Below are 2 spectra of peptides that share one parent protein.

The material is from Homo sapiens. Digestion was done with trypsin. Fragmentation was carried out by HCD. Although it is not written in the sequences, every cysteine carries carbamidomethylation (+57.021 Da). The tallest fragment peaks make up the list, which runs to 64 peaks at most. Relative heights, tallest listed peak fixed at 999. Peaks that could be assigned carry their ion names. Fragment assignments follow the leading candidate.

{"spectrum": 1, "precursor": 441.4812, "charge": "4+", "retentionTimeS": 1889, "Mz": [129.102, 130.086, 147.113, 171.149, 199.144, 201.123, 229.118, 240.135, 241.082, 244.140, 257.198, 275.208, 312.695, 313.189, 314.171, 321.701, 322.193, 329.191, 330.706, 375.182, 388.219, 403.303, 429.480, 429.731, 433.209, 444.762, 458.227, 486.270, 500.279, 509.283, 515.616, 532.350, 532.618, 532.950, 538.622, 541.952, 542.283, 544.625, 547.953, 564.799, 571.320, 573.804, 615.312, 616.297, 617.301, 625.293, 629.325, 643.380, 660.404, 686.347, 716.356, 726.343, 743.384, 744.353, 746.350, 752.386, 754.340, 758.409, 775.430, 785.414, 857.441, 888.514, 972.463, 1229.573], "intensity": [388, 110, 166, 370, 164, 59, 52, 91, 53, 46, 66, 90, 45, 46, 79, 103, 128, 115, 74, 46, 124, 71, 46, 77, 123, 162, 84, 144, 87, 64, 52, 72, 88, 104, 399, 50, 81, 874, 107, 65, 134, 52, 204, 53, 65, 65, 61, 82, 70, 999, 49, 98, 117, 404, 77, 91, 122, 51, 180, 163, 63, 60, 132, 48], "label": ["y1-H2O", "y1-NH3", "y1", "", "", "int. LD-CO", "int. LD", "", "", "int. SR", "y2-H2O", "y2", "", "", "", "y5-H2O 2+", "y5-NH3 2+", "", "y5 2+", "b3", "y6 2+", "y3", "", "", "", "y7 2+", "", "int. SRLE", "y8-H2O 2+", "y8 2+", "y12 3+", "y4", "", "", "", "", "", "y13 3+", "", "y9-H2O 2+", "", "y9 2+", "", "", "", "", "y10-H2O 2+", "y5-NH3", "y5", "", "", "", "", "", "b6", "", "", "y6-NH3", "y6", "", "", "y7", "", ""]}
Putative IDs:
1. MSRLEEELDQEKKK, probability 99%

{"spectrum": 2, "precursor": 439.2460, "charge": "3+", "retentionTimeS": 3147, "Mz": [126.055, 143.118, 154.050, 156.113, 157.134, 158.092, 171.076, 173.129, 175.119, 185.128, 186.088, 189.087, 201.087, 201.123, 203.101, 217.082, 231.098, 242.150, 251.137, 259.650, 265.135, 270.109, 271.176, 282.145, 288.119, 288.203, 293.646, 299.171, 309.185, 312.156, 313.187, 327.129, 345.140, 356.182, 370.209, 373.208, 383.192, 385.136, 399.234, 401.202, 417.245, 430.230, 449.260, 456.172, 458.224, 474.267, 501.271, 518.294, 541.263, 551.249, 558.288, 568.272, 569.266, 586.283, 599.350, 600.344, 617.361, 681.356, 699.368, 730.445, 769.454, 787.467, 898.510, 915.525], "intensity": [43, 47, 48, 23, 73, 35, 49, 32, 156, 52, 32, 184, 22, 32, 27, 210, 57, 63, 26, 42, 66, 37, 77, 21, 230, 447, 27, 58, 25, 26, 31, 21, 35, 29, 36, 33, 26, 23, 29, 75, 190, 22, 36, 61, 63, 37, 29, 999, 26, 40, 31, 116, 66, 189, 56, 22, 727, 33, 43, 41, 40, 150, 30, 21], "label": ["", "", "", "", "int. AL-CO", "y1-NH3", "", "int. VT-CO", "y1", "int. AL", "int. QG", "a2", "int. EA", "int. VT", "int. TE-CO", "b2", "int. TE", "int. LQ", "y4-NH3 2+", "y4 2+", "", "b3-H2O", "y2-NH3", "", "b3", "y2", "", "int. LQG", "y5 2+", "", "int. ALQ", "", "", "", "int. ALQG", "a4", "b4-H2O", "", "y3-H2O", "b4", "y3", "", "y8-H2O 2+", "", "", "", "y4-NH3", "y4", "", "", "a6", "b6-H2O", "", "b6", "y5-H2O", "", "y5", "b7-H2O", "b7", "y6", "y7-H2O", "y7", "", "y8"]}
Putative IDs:
1. SEALQGLVTELR, probability 99%

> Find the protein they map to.
Rho GTPase-activating protein 22 (ARHGAP22, Q7Z5H3).

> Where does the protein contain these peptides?
SEALQGLVTELR (596-607), MSRLEEELDQEKKK (635-648).

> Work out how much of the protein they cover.
Coverage 4% (26/698 residues).